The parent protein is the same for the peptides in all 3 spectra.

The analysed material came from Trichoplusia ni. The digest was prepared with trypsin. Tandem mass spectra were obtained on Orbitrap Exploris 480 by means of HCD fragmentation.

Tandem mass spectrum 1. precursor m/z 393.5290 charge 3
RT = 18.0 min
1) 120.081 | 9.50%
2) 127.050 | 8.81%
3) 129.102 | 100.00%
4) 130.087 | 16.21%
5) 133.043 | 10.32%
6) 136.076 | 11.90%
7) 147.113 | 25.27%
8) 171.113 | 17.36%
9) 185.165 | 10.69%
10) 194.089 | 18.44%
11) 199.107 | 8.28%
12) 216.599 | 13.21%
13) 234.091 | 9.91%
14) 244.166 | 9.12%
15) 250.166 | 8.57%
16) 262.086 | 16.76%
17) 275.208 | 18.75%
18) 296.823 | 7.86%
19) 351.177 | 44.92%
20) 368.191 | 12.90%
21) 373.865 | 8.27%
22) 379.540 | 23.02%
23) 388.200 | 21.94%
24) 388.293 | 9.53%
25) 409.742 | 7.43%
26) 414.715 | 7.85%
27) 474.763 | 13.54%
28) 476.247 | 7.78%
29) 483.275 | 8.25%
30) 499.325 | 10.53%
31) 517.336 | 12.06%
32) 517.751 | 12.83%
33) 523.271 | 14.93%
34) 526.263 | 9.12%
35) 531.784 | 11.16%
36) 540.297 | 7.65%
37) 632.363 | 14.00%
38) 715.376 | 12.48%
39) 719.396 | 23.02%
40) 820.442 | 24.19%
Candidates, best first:
  PTC(+57.02)TSDELKK 0.99
Explained peaks:
  147.11 y1
  275.21 y2
  388.29 y3
  517.34 y4
  632.36 y5
  719.40 y6
  820.44 y7
  199.11 b2
  129.10 y1-H2O
  130.09 y1-NH3
  499.33 y4-H2O
  250.17 y4-H2O²⁺
  171.11 a2
  133.04 immonium C(cam)

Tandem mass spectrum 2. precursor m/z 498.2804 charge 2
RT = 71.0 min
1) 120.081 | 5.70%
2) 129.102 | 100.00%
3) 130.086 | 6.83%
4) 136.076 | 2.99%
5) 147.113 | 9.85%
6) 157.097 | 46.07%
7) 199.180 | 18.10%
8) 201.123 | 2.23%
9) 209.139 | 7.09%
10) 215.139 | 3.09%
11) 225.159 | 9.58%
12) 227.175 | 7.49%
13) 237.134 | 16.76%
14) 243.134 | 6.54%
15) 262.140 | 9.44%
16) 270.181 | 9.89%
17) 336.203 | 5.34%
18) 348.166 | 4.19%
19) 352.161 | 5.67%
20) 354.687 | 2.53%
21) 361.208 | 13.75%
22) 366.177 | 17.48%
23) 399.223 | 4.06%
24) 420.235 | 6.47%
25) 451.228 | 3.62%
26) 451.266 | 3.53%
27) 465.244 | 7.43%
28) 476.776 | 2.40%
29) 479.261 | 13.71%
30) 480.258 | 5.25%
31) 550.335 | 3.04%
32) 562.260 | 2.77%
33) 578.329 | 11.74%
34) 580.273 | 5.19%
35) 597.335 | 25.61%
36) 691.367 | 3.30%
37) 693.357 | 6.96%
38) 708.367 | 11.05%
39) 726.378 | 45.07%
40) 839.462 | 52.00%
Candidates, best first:
  (+43.01)-ILEVHVDK 0.90
Explained peaks:
  147.11 y1
  262.14 y2
  361.21 y3
  597.34 y5
  726.38 y6
  839.46 y7
  420.24 y7²⁺
  157.10 b1
  270.18 b2
  399.22 b3
  130.09 y1-NH3
  480.26 y4-H2O
  708.37 y6-H2O
  354.69 y6-H2O²⁺
  129.10 a1
  209.14 internal VH-CO
  215.14 internal LE-CO
  237.13 internal VH
  243.13 internal LE
  336.20 internal VHV
  348.17 internal EVH-H2O
  352.16 internal HVD
  366.18 internal EVH
  451.23 internal VHVD
  465.24 internal EVHV
  479.26 internal LEVH

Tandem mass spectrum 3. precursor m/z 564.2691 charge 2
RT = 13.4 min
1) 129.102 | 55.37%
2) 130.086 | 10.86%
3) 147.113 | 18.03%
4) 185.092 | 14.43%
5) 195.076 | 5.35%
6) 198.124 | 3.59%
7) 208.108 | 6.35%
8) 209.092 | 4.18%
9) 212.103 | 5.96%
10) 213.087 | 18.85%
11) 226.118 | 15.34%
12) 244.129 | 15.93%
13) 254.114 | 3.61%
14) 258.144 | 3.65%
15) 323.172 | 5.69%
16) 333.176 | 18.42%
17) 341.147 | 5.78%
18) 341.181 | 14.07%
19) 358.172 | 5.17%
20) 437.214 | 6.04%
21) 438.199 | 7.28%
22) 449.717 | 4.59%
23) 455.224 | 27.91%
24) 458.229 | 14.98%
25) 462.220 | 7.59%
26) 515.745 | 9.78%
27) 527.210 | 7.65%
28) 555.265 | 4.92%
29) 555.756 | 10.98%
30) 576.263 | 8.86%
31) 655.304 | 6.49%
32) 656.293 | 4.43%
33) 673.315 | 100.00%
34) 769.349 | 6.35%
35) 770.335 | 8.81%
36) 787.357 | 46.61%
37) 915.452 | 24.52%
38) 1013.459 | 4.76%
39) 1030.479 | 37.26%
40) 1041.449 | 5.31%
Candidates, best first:
  PDKNPNEGEK 0.99
Explained peaks:
  147.11 y1
  333.18 y3
  462.22 y4
  576.26 y5
  673.32 y6
  787.36 y7
  915.45 y8
  458.23 y8²⁺
  1030.48 y9
  515.75 y9²⁺
  213.09 b2
  341.18 b3
  455.22 b4
  129.10 y1-H2O
  130.09 y1-NH3
  258.14 y2-H2O
  655.30 y6-H2O
  656.29 y6-NH3
  769.35 y7-H2O
  770.34 y7-NH3
  449.72 y8-NH3²⁺
  1013.46 y9-NH3
  195.08 b2-H2O
  323.17 b3-H2O
  437.21 b4-H2O
  438.20 b4-NH3
  185.09 a2
  555.27 prec-H2O²⁺
  555.76 prec-NH3²⁺
  212.10 internal NP
  244.13 internal DK
  341.15 internal PNE
  358.17 internal DKN
  527.21 internal PNEGE

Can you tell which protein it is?
DnaJ homolog subfamily A member 1 (LOC113500490, A0A7E5W8U8).

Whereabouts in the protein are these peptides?
PTCTSDELKK (15-24), PDKNPNEGEK (35-44), ILEVHVDK (213-220).

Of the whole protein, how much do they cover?
Of 404 residues, they cover 28 (7%).